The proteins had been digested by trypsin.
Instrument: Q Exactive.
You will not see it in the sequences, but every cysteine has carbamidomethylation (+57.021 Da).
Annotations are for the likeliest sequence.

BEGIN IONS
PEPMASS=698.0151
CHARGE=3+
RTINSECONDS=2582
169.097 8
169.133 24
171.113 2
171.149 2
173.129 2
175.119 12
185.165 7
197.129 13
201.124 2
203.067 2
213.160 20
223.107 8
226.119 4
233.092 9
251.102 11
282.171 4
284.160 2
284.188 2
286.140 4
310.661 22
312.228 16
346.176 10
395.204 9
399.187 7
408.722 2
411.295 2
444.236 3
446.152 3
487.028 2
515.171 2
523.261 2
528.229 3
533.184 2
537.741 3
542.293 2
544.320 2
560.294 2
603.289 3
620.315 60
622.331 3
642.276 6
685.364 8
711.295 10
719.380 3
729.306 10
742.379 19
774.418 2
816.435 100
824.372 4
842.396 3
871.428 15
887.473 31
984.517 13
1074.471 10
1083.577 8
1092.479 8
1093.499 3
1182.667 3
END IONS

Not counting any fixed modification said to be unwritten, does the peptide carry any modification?
Modifications to report: none.

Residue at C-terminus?
R, arginine.

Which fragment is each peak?
175.119 y1, 395.204 y3, 523.261 y4, 620.315 y5, 310.661 y5^2, 719.380 y6, 816.435 y7, 408.722 y7^2, 887.473 y8, 444.236 y8^2, 251.102 b2, 1092.479 b10, 603.289 y5-NH3, 233.092 b2-H2O, 346.176 b3-H2O, 542.293 b5-H2O, 1074.471 b10-H2O, 223.107 a2, 169.097 int(AP), 169.133 int(PV-CO), 173.129 int(SL-CO), 197.129 int(PV), 201.124 int(SL), 203.067 int(SD), 226.119 int(PQ), 284.160 int(PVS), 399.187 int(PVSD), 446.152 int(SDEN), 528.229 int(PVSDE), 642.276 int(PVSDEN)

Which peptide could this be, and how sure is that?
YSLPVSDENSIAPVPQYGR 0.99

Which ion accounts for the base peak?
Ion y7 is the peak at m/z 816.435: the last 7 residues (PVPQYGR), charge 1+.

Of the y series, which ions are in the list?
y1, y3, y4, y5, y6, y7 and y8.

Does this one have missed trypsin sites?
No missed cleavages.